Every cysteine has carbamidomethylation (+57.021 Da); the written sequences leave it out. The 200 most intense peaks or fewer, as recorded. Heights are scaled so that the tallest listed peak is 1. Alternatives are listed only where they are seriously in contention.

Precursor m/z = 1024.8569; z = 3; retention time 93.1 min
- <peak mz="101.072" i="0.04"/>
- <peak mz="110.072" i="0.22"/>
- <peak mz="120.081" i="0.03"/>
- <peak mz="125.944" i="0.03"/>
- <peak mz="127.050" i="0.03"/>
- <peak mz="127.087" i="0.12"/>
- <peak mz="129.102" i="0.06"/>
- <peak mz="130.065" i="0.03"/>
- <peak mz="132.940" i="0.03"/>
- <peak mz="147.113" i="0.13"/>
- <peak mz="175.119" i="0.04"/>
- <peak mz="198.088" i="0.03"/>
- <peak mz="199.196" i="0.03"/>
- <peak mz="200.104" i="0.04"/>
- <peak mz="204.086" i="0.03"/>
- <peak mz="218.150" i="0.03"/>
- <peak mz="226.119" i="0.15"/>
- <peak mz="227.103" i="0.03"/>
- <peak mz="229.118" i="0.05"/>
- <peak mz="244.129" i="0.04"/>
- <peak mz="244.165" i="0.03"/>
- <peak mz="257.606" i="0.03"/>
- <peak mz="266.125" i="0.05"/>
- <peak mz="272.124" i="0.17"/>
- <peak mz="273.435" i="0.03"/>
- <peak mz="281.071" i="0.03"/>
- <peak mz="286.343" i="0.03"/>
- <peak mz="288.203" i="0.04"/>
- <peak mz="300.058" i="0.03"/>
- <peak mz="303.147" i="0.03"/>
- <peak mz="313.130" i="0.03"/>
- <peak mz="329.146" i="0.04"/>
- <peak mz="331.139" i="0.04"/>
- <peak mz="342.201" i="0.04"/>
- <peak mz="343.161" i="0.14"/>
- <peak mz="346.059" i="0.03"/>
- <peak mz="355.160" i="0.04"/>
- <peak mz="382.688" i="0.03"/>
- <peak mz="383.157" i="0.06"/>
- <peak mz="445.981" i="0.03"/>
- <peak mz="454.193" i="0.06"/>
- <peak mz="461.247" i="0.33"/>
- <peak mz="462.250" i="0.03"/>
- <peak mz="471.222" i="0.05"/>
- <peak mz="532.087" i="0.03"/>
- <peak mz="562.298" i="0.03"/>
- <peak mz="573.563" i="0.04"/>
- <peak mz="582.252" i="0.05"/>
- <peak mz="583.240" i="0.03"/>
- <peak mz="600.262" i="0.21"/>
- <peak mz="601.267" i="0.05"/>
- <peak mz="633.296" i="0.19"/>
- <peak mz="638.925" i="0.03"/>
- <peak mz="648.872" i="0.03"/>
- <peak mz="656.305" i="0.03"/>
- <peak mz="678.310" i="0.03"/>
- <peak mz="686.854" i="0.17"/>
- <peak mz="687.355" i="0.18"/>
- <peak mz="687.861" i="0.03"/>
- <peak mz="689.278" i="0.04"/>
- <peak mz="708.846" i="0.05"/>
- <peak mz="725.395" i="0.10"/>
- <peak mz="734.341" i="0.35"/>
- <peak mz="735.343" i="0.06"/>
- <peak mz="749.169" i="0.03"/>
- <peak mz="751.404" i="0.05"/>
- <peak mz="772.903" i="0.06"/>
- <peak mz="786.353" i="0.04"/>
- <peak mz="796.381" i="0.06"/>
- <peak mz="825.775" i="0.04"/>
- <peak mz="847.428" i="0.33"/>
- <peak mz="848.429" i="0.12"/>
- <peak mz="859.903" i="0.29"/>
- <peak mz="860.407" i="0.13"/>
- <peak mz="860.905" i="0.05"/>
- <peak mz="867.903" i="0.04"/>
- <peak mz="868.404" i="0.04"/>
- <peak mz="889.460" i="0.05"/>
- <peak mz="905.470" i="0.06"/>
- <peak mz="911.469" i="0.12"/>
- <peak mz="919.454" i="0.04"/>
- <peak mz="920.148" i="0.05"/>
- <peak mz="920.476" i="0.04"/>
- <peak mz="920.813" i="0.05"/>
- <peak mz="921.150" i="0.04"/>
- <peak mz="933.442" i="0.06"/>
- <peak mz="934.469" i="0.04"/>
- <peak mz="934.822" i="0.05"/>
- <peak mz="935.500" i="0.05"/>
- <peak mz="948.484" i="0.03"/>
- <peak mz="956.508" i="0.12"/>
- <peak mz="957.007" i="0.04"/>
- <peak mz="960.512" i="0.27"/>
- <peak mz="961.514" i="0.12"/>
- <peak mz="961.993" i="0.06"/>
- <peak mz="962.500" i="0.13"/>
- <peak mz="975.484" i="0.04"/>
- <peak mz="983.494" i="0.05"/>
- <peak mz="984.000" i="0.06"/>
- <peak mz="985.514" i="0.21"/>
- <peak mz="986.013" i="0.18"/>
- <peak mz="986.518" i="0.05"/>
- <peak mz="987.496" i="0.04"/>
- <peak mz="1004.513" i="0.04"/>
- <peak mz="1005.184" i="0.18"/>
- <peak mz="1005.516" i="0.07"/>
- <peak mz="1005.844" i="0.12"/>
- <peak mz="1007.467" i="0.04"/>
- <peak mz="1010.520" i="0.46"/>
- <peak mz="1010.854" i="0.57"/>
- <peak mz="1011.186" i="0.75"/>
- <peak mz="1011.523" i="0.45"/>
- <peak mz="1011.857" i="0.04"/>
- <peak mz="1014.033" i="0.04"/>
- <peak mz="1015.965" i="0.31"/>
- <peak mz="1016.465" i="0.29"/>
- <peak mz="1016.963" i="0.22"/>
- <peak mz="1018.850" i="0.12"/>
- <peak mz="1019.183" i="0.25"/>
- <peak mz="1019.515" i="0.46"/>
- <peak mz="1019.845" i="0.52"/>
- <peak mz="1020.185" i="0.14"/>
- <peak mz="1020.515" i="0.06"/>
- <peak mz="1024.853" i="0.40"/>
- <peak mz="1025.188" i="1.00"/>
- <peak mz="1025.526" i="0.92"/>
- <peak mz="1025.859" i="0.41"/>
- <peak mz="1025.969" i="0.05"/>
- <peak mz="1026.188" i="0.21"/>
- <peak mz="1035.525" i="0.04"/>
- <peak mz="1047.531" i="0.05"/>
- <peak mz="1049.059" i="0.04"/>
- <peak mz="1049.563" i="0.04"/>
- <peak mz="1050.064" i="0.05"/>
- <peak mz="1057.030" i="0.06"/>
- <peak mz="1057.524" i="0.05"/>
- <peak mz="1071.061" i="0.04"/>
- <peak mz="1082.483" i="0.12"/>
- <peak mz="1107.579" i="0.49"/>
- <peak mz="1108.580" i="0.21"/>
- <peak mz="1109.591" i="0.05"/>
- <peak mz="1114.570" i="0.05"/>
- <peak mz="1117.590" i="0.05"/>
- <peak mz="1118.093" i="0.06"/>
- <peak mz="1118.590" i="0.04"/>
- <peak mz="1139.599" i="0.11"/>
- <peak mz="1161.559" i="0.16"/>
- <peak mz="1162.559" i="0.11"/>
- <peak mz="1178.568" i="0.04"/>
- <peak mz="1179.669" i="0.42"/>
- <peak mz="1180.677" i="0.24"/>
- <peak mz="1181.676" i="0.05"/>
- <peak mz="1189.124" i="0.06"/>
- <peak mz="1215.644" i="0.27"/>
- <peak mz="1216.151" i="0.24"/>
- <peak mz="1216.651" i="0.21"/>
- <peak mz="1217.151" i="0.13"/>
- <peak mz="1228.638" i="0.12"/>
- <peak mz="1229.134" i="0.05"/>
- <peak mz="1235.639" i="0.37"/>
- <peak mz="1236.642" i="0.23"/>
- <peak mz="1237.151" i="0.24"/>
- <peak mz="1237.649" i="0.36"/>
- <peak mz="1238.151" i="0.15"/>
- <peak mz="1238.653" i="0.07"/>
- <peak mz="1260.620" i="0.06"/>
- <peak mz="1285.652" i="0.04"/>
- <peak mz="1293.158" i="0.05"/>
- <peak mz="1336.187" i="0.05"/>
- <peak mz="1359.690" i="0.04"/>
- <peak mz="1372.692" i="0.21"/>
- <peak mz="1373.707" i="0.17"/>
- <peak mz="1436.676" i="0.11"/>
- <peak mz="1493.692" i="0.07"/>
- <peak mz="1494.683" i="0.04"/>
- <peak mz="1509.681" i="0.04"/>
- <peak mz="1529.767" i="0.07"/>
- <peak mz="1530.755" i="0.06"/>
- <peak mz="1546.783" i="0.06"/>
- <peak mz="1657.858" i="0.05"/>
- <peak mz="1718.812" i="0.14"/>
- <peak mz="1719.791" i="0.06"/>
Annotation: y1 (175.119), y4 (461.247), y6 (633.296), y7 (734.341), y8 (847.428), y9 (960.512), y10 (1107.579), y11 (1235.639), y12 (1372.692), y12^2 (686.854), y17^2 (956.508), y27^3 (986.518), b3 (272.124), b4 (343.161), b5 (471.222), b6 (600.262), b8 (796.381), b9 (933.442), b11 (1161.559), b14^2 (708.846), b15 (1529.767), b18^2 (983.494), b19^2 (1057.030), y22-NH3^2 (1228.638), y23-NH3^2 (1293.158), b5-NH3 (454.193), b6-H2O (582.252), b6-NH3 (583.240), a3 (244.129), precursor-H2O^3 (1018.850), precursor-NH3^3 (1019.183), precursor^3 (1024.853), AQ internal (200.104), EP internal (227.103), LD internal (229.118), HQ internal (266.125), AQE internal (329.146), QEP internal (355.160), PVHLD internal (562.298), imm(Q) (101.072), imm(H) (110.072), imm(F) (120.081), y4 iso1 (462.250), b6 iso1 (601.267), y12^2 iso1 (687.355), y12^2 iso2 (687.861), y7 iso1 (735.343), y8 iso1 (848.429), y17^2 iso1 (957.007), y9 iso1 (961.514), b18^2 iso1 (984.000), precursor-NH3^3 iso1 (1019.515), precursor-NH3^3 iso2 (1019.845), precursor-NH3^3 iso3 (1020.185), precursor^3 iso1 (1025.188), precursor^3 iso2 (1025.526), precursor^3 iso3 (1025.859), b19^2 iso1 (1057.524), y10 iso1 (1108.580), y10 iso2 (1109.591), b11 iso1 (1162.559), y22-NH3^2 iso1 (1229.134), y11 iso1 (1236.642), y12 iso1 (1373.707)
Peptide: N[Deamidated]GVAQEPVHLDSPAIK[Carbamyl]HQFLLTGDTQGR 0.99
Modified residues: deamidation on N1 and carbamylation on K16 | Formula: C133H210N40O44 | Share of listed intensity explained: 48% | Cleavages seen: 19 of 27 | Species: Homo sapiens | Residues whose order the peaks leave open: G2-V3, P7-V8, L10-D11, S12-A14, G23-D24, T25-G27

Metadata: Sample source (organism): Homo sapiens. Recorded for this sample: extract: depleted plasma, basic reversed-phase peptide fraction; fraction: 1. Peptides were produced with trypsin as the protease. Ions fragmented via HCD.